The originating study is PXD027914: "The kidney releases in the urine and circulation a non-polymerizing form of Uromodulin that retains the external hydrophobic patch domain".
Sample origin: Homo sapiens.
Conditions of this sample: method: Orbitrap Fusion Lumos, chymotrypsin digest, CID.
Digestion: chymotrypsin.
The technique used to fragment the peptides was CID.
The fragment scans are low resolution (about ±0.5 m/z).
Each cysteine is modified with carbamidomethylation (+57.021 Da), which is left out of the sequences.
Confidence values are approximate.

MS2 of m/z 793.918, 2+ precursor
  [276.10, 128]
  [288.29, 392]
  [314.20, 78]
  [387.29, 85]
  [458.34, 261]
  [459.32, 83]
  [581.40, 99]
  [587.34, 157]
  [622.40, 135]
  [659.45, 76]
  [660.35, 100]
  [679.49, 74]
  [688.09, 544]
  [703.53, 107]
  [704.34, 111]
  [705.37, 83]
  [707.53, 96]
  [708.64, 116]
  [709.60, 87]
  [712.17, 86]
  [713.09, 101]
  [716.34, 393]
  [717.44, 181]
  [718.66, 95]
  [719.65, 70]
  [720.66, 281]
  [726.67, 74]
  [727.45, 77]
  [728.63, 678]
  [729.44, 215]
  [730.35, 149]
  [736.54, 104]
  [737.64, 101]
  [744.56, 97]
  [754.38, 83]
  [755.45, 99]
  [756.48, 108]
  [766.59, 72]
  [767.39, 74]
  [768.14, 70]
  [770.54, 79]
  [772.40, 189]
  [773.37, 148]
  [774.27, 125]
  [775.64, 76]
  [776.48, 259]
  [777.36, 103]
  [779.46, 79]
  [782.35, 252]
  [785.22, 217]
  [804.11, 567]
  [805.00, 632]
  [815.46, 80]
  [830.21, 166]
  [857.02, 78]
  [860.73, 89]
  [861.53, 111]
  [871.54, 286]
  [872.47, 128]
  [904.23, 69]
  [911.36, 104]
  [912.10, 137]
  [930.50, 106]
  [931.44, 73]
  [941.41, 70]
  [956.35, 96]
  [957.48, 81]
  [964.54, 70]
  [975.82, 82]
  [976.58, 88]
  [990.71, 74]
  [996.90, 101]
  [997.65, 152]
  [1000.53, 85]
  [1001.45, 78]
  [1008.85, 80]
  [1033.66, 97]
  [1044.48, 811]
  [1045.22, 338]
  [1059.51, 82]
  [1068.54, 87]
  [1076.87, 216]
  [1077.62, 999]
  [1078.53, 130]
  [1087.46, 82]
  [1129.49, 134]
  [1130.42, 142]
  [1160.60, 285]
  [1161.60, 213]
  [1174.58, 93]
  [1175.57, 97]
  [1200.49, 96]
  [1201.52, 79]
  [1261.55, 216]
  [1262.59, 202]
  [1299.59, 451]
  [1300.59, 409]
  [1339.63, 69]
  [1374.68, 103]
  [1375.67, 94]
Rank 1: LVISDEDDLEAVRL - 0.99
Formula: C68H115N17O26; Source protein: FRAS1-related extracellular matrix protein 2 (FREM2, Q5SZK8); Protein positions: 468-481; Neutral mass: 1585.821 Da
Ions assigned: 288.29 = y2, 387.29 = y3, 458.34 = y4, 459.32 = y4 isotope, 587.34 = y5, 688.09 = y12^2+, 728.63 = b13^2+ or y13-H2O^2+, 754.38 = b7-H2O, 772.40 = b7, 785.22 = prec-H2O^2+, 815.46 = y7, 930.50 = y8, 931.44 = y8 isotope, 1000.53 = b9, 1059.51 = y9, 1129.49 = b10, 1174.58 = y10, 1200.49 = b11, 1201.52 = b11 isotope, 1261.55 = y11, 1262.59 = y11 isotope, 1299.59 = b12, 1300.59 = b12 isotope, 1374.68 = y12, 1375.67 = y12 isotope